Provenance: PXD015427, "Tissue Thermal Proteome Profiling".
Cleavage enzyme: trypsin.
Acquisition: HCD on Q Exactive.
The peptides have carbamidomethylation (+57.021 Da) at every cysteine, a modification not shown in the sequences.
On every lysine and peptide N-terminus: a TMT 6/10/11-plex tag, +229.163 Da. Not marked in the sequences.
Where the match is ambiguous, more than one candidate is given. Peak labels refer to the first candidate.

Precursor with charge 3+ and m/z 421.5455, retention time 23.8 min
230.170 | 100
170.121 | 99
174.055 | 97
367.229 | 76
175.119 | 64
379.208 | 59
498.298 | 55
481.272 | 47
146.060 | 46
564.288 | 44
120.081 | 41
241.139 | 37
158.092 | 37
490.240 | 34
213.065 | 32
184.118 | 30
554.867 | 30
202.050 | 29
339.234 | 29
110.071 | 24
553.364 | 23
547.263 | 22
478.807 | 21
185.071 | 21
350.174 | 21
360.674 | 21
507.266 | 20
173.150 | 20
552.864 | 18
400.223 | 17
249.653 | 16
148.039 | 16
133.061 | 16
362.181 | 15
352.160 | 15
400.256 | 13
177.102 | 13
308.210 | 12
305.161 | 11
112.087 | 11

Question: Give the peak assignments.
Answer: 175.12 y1 +R, 379.21 y3 +GF, 507.27 y4 +Q, 564.29 y5 +G, 367.23 b1 +H, 184.12 b1++, 481.27 b2 +N, 241.14 b2++, 350.17 b3++ +W[+31.9898], 158.09 y1-NH3, 305.16 y2-NH3, 362.18 y3-NH3, 490.24 y4-NH3, 547.26 y5-NH3, 339.23 a1, 110.07 H immonium, 112.09 R-NH3 immonium, 120.08 F immonium, 230.17 whole tag

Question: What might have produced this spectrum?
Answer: HNW[+31.9898]GQGFR
Match confidence: 90%

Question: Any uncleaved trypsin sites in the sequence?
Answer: No missed cleavages.

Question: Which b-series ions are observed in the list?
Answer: b1, b2 and b3.